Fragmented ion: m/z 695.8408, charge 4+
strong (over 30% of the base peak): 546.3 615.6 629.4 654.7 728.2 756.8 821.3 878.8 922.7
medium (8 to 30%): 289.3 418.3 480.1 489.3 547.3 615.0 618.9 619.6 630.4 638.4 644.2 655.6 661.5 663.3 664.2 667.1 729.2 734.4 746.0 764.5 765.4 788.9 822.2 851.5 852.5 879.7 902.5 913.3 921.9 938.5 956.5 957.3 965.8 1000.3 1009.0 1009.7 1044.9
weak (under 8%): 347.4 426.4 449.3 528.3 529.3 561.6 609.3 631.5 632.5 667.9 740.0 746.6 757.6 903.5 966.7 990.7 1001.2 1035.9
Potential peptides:
1. (itraq8)-TVLAIRYDAFGEDSSSAM(ox)GAENR: 0.99
PTMs: an iTRAQ 8-plex tag on the N-terminus and oxidation on M18; Elemental formula: C110[13C]7H186N33[15N]O42S; Theoretical neutral mass: 2779.3390 Da; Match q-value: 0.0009; Order taken from the database: T1-R6, N22-R23
Ion assignments: 289.3 is y2, 347.4 is y6^2, 418.3 is y3, 426.4 is y8^2, 480.1 is b6^2, 489.3 is y4, 528.3 is y5-H2O, 529.3 is y5-NH3, 546.3 is y5, 547.3 is y5 13C, 561.6 is b7^2, 618.9 is b8^2, 654.7 is b9^2, 728.2 is b10^2, 756.8 is b11^2, 764.5 is y7, 765.4 is y7 13C, 821.3 is b12^2, 851.5 is y8, 852.5 is y8 13C, 878.8 is b13^2, 913.3 is b14-H2O^2, 938.5 is y9, 965.8 is b15^2, 1000.3 is b16-H2O^2, 1009.0 is b16^2, 1044.9 is b17^2

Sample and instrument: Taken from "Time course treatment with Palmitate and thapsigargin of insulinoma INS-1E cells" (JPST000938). Taxon: Rattus rattus. Experimental condition: material: INS-1E insulinoma cells; strain: INS-1E. The protease here was trypsin. MS/MS on LTQ Orbitrap Velos, fragmentation by CID. Low-resolution MS/MS; allow 0.5 m/z on fragment masses.